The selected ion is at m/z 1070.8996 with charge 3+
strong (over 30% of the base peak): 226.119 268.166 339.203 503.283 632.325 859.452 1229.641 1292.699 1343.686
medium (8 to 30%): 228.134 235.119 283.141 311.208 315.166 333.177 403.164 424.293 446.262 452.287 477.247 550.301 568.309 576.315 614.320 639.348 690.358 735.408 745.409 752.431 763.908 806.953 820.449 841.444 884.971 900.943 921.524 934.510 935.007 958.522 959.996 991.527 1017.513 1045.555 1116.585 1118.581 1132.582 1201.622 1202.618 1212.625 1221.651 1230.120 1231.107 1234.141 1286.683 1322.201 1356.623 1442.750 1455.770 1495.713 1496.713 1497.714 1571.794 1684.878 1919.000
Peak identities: y3 = 333.177 | y4 = 446.262 | y5 = 503.283 | y6 = 632.325 | y7 = 745.409 | y8 = 859.452 | y9 = 958.522 | y10 = 1045.555 | y11 = 1132.582 | y12 = 1229.641 | y13 = 1343.686 | y14 = 1442.750 | y15 = 1571.794 | y16 = 1684.878 | y18 = 1919.000 | y18(2+) = 959.996 | y23(2+) = 1201.622 | y25(2+) = 1286.683 | y26(2+) = 1322.201 | y29(2+) = 1455.770 | b6 = 568.309 | b7 = 639.348 | b8 = 752.431 | b13 = 1221.651 | b14 = 1292.699 | b16(2+) = 763.908 | b17(2+) = 820.449 | b18(2+) = 884.971 | b19(2+) = 934.510 | b20(2+) = 991.527 | y3-18 = 315.166 | y6-18 = 614.320 | y8-18 = 841.444 | b3-18 = 283.141 | b6-18 = 550.301 | b8-17 = 735.408 | b23-17(2+) = 1118.581 | int NI = 228.134 | int PH = 235.119 | int PGL = 268.166 | int PGLA = 339.203 | int PGLAI = 452.287 | int PHLE = 477.247 | int PHLEV = 576.315 | int PHLEVN = 690.358 | b19(2+) iso1 = 935.007
Rank 1: GDKPGLAIGGNIQAPHLEVNPSSVNIEGLEGK (secure)
Modifications: none | Elemental formula: C139H228N40O47 | Cleavages seen: 21 of 31 | Protein: AHNAK nucleoprotein (Ahnak, E9Q616) | Measured neutral mass: 3209.677 Da | Order not fixed by the main ion series: G1-K3, P4-L6, G10-Q13, P15-H16, E30-K32

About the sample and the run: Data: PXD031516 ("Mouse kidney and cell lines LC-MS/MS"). Source organism: Mus musculus. The sample: genotype: wild type. Protease for the digest: trypsin. Fragmented using HCD.